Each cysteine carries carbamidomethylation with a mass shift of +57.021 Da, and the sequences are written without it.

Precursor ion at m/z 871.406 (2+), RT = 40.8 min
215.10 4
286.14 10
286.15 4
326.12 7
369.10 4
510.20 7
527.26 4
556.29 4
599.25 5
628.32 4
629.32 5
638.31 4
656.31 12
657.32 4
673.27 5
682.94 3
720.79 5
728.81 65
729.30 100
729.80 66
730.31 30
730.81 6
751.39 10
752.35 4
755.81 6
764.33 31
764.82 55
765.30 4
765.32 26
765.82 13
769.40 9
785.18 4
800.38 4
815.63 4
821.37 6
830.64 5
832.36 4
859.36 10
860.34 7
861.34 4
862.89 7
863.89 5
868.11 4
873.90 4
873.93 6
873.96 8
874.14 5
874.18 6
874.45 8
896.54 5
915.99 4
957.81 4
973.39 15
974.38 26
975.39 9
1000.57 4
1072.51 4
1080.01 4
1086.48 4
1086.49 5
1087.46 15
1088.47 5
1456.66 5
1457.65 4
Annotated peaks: {"y4": 510.20, "y5": 673.27, "y7": 859.36, "y8": 973.39, "y9": 1086.49, "y12": 1456.66, "y12 2+": 729.30, "y13 2+": 764.82, "b2": 215.10, "b3": 286.14, "b6": 656.31, "b7": 769.40, "b6-H2O": 638.31, "b7-H2O": 751.39, "a6": 628.32, "b6 iso1": 657.32, "b7-H2O iso1": 752.35, "y7 iso1": 860.34, "y12 iso1": 1457.65}
Sequence: TLAPSWLNGEYYGDR (98%)
Bonds covered: 7 of 14
Neutral mass: 1740.797 Da

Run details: Sample species: Euglena gracilis. Experimental condition: strain: NIES-48; material: cells; treatment: anaerobic (sealed, dark, no shaking, 2 days); medium: nitrogen-free modified Cramer-Myers medium pH 3.5; extract: K-epsilon-GG ubiquitin remnant peptide enrichment; method: timsTOF HT, 60 min gradient, DDA. Digestion enzyme: trypsin. The fragment scans are low resolution (about ±0.5 m/z).